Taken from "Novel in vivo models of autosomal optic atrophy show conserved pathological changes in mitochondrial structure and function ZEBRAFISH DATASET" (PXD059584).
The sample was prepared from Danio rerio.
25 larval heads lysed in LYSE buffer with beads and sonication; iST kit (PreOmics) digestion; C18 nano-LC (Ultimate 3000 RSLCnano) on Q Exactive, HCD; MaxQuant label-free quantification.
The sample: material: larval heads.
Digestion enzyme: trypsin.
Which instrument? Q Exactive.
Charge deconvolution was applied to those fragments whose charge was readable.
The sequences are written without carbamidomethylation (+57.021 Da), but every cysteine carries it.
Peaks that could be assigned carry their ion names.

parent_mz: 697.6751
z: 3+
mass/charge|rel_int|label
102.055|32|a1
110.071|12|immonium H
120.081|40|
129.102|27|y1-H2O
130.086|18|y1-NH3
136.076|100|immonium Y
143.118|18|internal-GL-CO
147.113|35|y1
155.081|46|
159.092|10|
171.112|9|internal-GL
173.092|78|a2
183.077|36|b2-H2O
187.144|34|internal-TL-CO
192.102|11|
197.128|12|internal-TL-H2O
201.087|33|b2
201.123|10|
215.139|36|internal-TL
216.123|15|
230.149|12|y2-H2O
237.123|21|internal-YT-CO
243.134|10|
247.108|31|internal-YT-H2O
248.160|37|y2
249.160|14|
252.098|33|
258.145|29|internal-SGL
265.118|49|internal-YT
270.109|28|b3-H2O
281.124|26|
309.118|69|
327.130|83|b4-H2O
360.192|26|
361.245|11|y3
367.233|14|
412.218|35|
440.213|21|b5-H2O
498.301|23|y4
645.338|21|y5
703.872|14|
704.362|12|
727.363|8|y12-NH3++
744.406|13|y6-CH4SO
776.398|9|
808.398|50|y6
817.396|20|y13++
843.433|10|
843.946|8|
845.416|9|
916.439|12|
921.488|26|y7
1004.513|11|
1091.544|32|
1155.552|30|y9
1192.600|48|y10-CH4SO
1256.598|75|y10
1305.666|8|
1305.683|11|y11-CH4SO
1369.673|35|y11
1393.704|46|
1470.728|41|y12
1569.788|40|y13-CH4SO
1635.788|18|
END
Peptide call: EASGLYTLTSM[Oxidation]LYM[Oxidation]HLTK
Match confidence: 99%
Competing matches: none found
Chemical formula: C92H147N21O30S2; Calculated mass: 2090.0064 Da; Precursor error: -1.4 ppm; Taxon: Danio rerio; Measured neutral mass: 2090.003 Da; Order not fixed by the main ion series: E1-A2, S3-L5, S10-M11